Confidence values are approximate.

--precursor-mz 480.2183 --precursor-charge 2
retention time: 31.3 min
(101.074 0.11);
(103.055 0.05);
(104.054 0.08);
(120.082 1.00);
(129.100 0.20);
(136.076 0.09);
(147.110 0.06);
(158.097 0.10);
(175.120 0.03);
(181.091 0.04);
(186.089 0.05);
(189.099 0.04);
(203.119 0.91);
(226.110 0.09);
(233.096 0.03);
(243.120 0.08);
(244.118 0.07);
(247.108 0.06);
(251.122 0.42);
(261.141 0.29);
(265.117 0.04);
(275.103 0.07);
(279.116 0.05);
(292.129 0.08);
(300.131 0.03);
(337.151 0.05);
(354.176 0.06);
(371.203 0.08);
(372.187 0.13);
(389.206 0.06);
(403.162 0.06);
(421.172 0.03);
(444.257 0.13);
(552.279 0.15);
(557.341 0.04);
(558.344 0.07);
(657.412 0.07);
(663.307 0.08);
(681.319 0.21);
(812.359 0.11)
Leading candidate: FMEYQNK - fairly high
Chemical formula: C43H62N10O13S
Calculated mass: 958.4219 Da
Precursor mass error: +0.2 ppm
Share of listed intensity explained: 49%
Backbone bonds with an ion: 4 of 6
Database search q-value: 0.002
Precursor neutral mass: 958.422 Da
Fragment ions: 120.08 -> immonium F, 251.12 -> a2, 681.32 -> y5, 552.28 -> y4, 372.19 -> y3-NH3, 812.36 -> y6, 136.08 -> immonium Y, 104.05 -> immonium M, 371.20 -> y3-H2O, 292.13 -> internal YQ, 663.31 -> y5-H2O, 403.16 -> internal EYQ-H2O, 147.11 -> y1, 279.12 -> b2, 421.17 -> internal EYQ

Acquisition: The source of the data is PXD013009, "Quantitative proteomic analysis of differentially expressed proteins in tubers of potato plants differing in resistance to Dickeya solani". Sample organism: Solanum tuberosum. Conditions of this sample: material: tuber tissue. Protein cleavage by trypsin. The instrument was Q Exactive.